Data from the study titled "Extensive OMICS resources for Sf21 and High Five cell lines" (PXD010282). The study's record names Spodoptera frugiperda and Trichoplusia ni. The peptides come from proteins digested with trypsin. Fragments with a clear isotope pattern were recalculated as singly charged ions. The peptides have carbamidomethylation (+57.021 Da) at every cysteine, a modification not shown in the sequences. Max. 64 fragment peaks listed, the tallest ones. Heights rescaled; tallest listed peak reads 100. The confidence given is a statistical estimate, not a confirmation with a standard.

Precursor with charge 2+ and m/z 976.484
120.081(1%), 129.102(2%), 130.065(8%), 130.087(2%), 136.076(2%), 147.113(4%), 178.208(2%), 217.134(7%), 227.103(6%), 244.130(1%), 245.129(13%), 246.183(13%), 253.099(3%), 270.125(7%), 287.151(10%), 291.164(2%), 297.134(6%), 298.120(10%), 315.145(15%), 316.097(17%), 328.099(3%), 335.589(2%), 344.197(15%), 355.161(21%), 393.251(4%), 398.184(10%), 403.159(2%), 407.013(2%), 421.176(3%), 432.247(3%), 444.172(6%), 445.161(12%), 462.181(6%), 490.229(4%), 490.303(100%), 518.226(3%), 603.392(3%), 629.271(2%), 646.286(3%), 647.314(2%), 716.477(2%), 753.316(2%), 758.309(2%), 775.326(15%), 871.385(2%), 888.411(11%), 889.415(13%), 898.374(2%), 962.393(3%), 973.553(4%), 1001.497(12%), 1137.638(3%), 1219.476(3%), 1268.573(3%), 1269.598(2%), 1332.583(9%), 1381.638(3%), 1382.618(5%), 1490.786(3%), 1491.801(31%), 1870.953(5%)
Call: QWM[Oxidation]PEQYQELIPFVK
Estimated confidence: high
Modified residues: oxidation on M3
Monoisotopic mass: 1950.9550 Da
Share of listed intensity explained: 66%
Bonds covered: 9 of 14
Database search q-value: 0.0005
Source protein: serine--tRNA ligase (LOC113505465, A0A7E5WV00)
Location: 459-473
Protein's organism: Trichoplusia ni
Stretches of unproven order: Q1-W2, P4-Y7, Q8-E9
Fragment assignments:
imm F 120.081
y1-H2O 129.102
y1-NH3 130.087
imm Y 136.076
y1 147.113
int. PF-CO 217.134
int. PE 227.103
int. PF 245.129
y2 246.183
a2 287.151
b2-H2O 297.134
b2-NH3 298.120
b2 315.145
int. PFV 344.197
int. PEQ 355.161
y3 393.251
b3-CH4SO 398.184
b3-H2O 444.172
b3-NH3 445.161
b3 462.181
y4 490.303
int. PEQY 518.226
y5 603.392
int. PEQYQ 646.286
y6 716.477
int. PEQYQE 775.326
y8 973.553
b9-NH3 1219.476
b10-NH3 1332.583
y12 1490.786